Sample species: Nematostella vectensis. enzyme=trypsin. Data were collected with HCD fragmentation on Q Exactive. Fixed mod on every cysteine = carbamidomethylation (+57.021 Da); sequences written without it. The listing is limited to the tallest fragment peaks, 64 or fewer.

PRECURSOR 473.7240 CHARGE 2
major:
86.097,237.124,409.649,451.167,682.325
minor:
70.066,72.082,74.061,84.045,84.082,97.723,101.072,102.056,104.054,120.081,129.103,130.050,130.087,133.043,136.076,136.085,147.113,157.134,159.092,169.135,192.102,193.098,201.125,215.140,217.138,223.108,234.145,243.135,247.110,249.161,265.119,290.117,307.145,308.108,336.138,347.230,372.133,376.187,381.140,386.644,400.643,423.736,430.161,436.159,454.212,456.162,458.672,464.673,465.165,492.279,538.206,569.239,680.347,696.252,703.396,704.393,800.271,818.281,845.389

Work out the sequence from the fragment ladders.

A neutral mass of 945.433 Da follows from the precursor at m/z 473.7240 with charge 2+.

Beginning at water plus a proton (19.018), read the y ions from the C-terminus:
y1 147.113: +128.095 = K
y2 307.145: +160.032 = C(+57.02)
y3 454.212: +147.067 = F
y4 569.239: +115.027 = D
y5 682.325: +113.086 = L/I
y6 845.389: +163.064 = Y
Step from the last y ion to MH+: 101.05 = T

Calculated mass 945.427 Da; matched peptide TYLDFCK. These steps cannot tell L from I.

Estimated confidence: 99%
Annotated peaks: {"a1+": 74.06, "Imm-K-NH3": 84.08, "Imm-L/I": 86.10, "Imm-F": 120.08, "y1-H2O+": 129.10, "y1-NH3+": 130.09, "Imm-C(cam)": 133.04, "Imm-Y": 136.08, "y1+": 147.11, "a2+": 237.12, "b2-H2O+": 247.11, "b2+": 265.12, "y2-NH3+": 290.12, "y2+": 307.15, "internal-FC": 308.11, "internal-LDF": 376.19, "y3+": 454.21, "y4+": 569.24, "y5+": 682.33, "y6+": 845.39}